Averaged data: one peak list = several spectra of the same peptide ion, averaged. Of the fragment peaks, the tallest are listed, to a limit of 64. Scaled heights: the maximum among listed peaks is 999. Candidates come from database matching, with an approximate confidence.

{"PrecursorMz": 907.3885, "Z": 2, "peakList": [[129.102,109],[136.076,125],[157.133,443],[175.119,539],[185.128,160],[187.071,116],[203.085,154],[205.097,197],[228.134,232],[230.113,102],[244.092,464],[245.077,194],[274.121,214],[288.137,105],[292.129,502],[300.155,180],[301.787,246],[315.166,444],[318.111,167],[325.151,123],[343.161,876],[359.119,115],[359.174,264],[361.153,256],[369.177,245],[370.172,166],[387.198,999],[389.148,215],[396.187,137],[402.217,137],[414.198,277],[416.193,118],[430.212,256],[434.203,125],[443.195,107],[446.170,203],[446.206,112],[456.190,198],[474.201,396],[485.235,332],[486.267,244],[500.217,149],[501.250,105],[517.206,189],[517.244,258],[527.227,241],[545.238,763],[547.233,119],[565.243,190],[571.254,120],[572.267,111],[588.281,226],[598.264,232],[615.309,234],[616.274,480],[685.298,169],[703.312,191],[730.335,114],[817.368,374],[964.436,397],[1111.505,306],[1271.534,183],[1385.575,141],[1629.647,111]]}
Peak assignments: {"175.119": "y1", "387.198": "y3", "486.267": "y4", "615.309": "y5", "730.335": "y6", "817.368": "y7", "964.436": "y8", "1111.505": "y9", "1271.534": "y10", "1385.575": "y11", "1629.647": "y13", "185.128": "b2", "300.155": "b3", "370.172": "y3-NH3", "157.133": "a2", "359.119": "int(DEN)"}
Peptide call: AIDENC(cam)FFSDEVPDR
Confidence in the match: 99%
Mods: carbamidomethylation on C6
Elemental formula: C77H112N20O29S
Monoisotopic mass: 1812.7625 Da
Explained intensity: 29%
Cleavages seen: 12 of 14

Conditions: Sample organism: Escherichia coli. Peptides were fragmented with HCD.